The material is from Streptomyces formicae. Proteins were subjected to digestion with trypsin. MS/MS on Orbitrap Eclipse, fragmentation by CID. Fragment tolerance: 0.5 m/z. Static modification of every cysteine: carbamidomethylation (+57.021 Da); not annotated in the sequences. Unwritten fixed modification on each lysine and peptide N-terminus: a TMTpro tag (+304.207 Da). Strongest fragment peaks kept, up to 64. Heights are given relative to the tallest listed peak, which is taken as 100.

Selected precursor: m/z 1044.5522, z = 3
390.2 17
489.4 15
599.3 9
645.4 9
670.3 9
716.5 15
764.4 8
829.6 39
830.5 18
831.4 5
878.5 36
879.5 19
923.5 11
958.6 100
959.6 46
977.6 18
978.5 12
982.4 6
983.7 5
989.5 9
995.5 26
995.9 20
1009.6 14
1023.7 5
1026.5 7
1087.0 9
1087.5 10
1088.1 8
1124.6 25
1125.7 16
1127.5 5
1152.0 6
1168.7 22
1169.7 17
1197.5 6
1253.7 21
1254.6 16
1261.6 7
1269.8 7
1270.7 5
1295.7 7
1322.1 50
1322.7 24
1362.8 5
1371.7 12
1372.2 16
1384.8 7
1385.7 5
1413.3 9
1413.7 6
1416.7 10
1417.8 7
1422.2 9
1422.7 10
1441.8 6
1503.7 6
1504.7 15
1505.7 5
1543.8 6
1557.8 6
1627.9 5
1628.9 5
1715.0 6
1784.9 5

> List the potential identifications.
VQIAIEPITDGDASYEFVNKVTGG, 90%

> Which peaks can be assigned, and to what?
879.5 y6 | 1125.7 y8 | 1504.7 y11 | 982.4 y16(2+) | 1087.5 y18(2+) | 1152.0 y19(2+) | 645.4 b3 | 716.5 b4 | 829.6 b5 | 958.6 b6 | 1168.7 b8 | 1269.8 b9 | 1384.8 b10 | 1441.8 b11 | 1627.9 b13 | 1715.0 b14 | 1557.8 y12-H2O | 1413.7 a11 | 995.5 b16-H2O(2+) or b16-NH3(2+) | 830.5 b5 iso1 | 959.6 b6 iso1 | 1169.7 b8 iso1 | 1270.7 b9 iso1 | 1385.7 b10 iso1 | 1505.7 y11 iso1 | 1628.9 b13 iso1

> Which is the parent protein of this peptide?
Elongation factor G (fusA, A0A291QDD4), residues 523 to 546.

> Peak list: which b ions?
b3, b4, b5, b6, b8, b9, b10, b11, b13 and b14.